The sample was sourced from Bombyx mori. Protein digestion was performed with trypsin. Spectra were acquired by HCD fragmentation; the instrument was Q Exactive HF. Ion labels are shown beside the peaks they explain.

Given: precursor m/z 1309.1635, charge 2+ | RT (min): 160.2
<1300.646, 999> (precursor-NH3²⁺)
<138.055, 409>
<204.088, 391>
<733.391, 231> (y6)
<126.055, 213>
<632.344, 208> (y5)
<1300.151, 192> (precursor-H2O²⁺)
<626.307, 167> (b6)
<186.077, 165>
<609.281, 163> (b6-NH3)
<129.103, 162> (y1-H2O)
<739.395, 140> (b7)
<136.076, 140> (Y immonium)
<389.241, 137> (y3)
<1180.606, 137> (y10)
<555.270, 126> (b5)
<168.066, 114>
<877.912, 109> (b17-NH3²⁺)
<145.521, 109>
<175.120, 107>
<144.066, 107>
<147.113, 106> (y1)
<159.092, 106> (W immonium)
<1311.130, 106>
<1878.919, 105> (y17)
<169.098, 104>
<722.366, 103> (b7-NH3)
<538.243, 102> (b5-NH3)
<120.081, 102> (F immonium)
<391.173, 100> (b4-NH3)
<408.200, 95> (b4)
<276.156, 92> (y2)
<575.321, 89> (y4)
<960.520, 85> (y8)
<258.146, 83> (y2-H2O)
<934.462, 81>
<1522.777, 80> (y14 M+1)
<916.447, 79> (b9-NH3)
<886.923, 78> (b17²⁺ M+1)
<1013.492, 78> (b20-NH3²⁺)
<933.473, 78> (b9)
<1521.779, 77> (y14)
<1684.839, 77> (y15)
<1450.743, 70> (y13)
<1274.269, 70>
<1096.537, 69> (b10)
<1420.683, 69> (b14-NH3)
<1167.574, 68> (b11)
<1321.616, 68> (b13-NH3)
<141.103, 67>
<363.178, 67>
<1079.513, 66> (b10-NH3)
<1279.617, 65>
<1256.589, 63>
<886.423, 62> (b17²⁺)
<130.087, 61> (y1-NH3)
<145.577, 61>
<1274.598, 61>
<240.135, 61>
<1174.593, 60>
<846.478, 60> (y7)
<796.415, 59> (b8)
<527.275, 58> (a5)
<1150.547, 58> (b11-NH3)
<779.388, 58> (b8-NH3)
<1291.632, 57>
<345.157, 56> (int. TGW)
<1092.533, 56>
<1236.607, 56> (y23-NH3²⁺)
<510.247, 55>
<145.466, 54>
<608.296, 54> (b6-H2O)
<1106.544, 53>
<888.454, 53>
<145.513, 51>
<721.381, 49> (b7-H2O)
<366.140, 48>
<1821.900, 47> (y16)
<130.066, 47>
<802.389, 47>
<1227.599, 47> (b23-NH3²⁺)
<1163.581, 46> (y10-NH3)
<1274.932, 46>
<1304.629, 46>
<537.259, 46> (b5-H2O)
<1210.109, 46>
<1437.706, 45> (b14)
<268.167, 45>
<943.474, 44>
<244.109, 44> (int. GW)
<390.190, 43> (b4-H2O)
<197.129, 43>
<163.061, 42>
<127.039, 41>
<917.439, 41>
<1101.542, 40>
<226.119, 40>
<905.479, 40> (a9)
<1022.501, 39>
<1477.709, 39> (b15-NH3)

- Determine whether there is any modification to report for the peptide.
  None.

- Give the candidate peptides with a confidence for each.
  QAAHFAIGHYAGNVGYNITGWLEK, 99%

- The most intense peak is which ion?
  Ion precursor-NH3²⁺ is the peak at m/z 1300.646: the whole peptide after loss of ammonia.